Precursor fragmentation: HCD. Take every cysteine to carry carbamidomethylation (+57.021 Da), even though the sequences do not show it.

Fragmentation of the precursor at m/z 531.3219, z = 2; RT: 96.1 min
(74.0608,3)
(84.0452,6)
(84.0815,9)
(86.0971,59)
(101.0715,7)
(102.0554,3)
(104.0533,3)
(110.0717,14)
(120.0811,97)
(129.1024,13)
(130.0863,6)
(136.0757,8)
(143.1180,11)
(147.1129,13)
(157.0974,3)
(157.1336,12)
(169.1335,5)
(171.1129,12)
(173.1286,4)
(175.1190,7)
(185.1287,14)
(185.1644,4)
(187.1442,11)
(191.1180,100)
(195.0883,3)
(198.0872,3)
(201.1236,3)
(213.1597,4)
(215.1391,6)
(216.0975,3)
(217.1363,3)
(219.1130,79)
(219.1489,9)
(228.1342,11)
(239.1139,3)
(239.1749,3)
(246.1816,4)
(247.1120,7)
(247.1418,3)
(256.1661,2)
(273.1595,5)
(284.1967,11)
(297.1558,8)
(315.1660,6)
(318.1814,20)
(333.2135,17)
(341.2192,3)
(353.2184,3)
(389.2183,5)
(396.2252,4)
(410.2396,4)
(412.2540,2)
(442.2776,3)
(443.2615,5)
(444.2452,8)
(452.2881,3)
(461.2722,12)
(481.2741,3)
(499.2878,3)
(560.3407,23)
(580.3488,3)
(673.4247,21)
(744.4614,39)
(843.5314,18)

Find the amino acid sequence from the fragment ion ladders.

From precursor m/z 531.3219 and charge 2+, the neutral mass comes to 1060.629 Da.

y ions: C-terminus first, starting mass water plus a proton (19.018):
y1 147.1129: +128.0951 = K
y2 246.1816: +99.0687 = V
y3 333.2135: +87.0319 = S
y4 461.2722: +128.0587 = Q
y5 560.3407: +99.0685 = V
y6 673.4247: +113.0840 = L/I
y7 744.4614: +71.0367 = A
y8 843.5314: +99.0700 = V
Interval from the last y ion to the full peptide (MH+): 218.11 = a gap (could be A + F, in either order)

Reading the b ions from the N-terminus, with a proton (1.007) as the start:
b2 219.1130: +218.1057 = a gap (could be A + F, in either order)
b3 318.1814: +99.0684 = V
b4 389.2183: +71.0369 = A

Combined: [gap 218.1057]VALVQSVK. These steps give only the mass of each gap. Each L may be isoleucine.

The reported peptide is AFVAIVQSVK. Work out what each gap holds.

The gap of 218.1057 is AF, calculated 218.106.
The whole peptide comes to 1060.628 Da, against 1060.629 measured.

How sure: 0.99
Interpreted peaks: y1 +K = 147.1129 | y2 +V = 246.1816 | y3 +S = 333.2135 | y4 +Q = 461.2722 | y5 +V = 560.3407 | y6 +I = 673.4247 | y7 +A = 744.4614 | y8 +V = 843.5314 | b2 +AF = 219.1130 | b3 +V = 318.1814 | b4 +A = 389.2183 | y1-H2O = 129.1024 | y1-NH3 = 130.0863 | y4-H2O = 443.2615 | y4-NH3 = 444.2452 | a2 = 191.1180 | internal-VA-CO = 143.1180 | internal-AI-CO = 157.1336 | internal-VA = 171.1129 | internal-AI = 185.1287 | internal-IV-CO = 185.1644 | internal-QS-H2O = 198.0872 | internal-IV = 213.1597 | internal-QS = 216.0975 | internal-FV-CO = 219.1489 | internal-VQ = 228.1342 | internal-FV = 247.1418 | internal-VAI = 284.1967 | internal-VQS-H2O = 297.1558 | internal-VQS = 315.1660 | internal-IVQ = 341.2192 | internal-AIVQ = 412.2540 | immonium Q-NH3 = 84.0452 | immonium K-NH3 = 84.0815 | immonium L/I = 86.0971 | immonium Q = 101.0715 | immonium F = 120.0811